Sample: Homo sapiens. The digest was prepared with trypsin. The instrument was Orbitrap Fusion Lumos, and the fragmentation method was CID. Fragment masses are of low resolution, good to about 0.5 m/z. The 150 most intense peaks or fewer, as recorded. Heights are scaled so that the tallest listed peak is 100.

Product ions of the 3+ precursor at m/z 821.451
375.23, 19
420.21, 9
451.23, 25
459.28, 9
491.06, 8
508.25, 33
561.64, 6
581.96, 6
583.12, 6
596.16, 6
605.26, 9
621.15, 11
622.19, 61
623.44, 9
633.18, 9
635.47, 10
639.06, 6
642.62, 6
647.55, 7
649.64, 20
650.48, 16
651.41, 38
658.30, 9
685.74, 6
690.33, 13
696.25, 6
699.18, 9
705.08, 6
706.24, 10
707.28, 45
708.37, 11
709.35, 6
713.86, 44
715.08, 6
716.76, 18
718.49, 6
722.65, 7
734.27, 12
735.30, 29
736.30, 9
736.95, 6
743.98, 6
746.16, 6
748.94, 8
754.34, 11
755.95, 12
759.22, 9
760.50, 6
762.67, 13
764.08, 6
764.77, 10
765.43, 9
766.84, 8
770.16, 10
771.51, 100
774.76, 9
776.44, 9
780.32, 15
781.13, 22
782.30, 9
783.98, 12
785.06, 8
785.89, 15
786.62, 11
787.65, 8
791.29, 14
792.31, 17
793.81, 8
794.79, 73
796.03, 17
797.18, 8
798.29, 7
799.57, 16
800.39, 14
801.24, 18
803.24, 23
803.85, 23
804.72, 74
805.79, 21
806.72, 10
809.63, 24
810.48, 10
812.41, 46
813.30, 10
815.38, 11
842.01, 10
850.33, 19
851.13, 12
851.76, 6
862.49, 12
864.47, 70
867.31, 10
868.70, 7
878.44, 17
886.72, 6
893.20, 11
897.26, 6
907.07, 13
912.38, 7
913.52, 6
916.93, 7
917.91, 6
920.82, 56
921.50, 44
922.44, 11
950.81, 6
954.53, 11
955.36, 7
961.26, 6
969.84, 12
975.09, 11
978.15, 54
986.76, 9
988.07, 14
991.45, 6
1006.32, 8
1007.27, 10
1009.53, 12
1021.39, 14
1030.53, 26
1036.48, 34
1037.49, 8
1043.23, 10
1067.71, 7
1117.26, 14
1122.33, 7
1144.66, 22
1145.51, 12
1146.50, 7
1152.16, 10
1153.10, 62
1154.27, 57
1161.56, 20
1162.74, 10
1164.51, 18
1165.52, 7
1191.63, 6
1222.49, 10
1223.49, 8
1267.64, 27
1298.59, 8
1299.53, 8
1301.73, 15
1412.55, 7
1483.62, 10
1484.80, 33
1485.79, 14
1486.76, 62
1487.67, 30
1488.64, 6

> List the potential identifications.
[TMTpro]-SVSELPIMHQDWLNGK[TMTpro]
Est. probability: 99%

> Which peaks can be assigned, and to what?
451.23 (y1) | 508.25 (y2) | 622.19 (y3) | 735.30 (y4) | 921.50 (y5) | 1036.48 (y6) | 1164.51 (y7) | 651.41 (y8^2) | 716.76 (y9^2) | 878.44 (y12^2) | 707.28 (b4) | 1030.53 (b7) | 1161.56 (b8) | 1298.59 (b9) | 713.86 (b10^2) | 771.51 (b11^2) | 864.47 (b12^2) | 920.82 (b13^2) | 978.15 (b14^2) | 605.26 (y3-NH3) | 815.38 (precursor-H2O^3) | 708.37 (b4 isotope) | 736.30 (y4 isotope) | 922.44 (y5 isotope) | 1037.49 (y6 isotope) | 1162.74 (b8 isotope) | 1165.52 (y7 isotope)

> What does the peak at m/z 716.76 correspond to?
Peak at m/z 716.76, assigned y9^2: the last 9 residues (MHQDWLNGK), charge 2+.

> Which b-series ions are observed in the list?
b4, b7, b8, b9, b10, b11, b12, b13 and b14.